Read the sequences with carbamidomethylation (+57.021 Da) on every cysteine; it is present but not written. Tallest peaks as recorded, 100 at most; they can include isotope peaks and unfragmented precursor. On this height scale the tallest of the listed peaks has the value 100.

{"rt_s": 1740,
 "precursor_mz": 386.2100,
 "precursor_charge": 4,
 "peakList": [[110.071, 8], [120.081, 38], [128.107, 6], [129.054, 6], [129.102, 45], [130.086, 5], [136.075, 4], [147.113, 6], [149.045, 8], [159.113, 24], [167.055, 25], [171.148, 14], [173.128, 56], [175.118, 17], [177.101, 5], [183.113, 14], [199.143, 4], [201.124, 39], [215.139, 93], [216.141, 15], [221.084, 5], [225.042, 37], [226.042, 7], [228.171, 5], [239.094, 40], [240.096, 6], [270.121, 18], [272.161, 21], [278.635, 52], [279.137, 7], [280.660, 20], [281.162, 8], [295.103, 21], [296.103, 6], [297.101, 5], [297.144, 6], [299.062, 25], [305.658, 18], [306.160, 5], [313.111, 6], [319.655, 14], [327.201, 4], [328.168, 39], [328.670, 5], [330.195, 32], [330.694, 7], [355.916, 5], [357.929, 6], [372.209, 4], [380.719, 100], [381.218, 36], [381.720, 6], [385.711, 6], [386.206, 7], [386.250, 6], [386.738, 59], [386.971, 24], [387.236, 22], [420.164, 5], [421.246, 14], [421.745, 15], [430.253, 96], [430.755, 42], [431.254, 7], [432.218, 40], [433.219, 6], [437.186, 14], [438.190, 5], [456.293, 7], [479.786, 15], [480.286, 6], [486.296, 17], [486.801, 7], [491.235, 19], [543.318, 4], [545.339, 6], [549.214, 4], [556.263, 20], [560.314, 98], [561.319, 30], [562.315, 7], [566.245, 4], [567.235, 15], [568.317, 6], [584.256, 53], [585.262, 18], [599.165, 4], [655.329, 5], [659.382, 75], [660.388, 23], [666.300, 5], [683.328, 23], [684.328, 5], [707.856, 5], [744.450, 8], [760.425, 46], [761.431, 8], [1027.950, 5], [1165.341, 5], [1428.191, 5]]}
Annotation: y1 = 175.118, y3 = 432.218, y4 = 560.314, y4^2+ = 280.660, y5 = 659.382, y5^2+ = 330.195, y6 = 760.425, y6^2+ = 380.719, y7^2+ = 430.253, y8^2+ = 479.786, b5 = 437.186, b6 = 584.256, b7 = 683.328, y6-NH3^2+ = 372.209, y7-H2O^2+ = 421.246, b5-NH3 = 420.164, b6-H2O = 566.245, b6-NH3 = 567.235, b7-NH3 = 666.300, a6 = 556.263, a7 = 655.329, prec^4+ = 386.206, int(VV-CO) = 171.148, int(VT-CO) = 173.128, int(VT-H2O) = 183.113, int(VV) = 199.143, int(VT) = 201.124, int(VK) = 228.171, immonium H = 110.071, immonium F = 120.081, y4^2+ isotope = 281.162, y5^2+ isotope = 330.694, y6^2+ isotope = 381.218, y6^2+ 2nd isotope = 381.720, y7-H2O^2+ isotope = 421.745, y7^2+ isotope = 430.755, y7^2+ 2nd isotope = 431.254, y3 isotope = 433.219, b5 isotope = 438.190, y8^2+ isotope = 480.286, y4 isotope = 561.319, b6 isotope = 585.262, y5 isotope = 660.388, b7 isotope = 684.328, y6 isotope = 761.431
Sequence: GQHGGFVVTVKQER (0.99)
Error: -0.1 ppm
Explained intensity: 57%
Cleavages seen: 8 of 13

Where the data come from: Material from Homo sapiens was analysed. Fragmentation was done with HCD.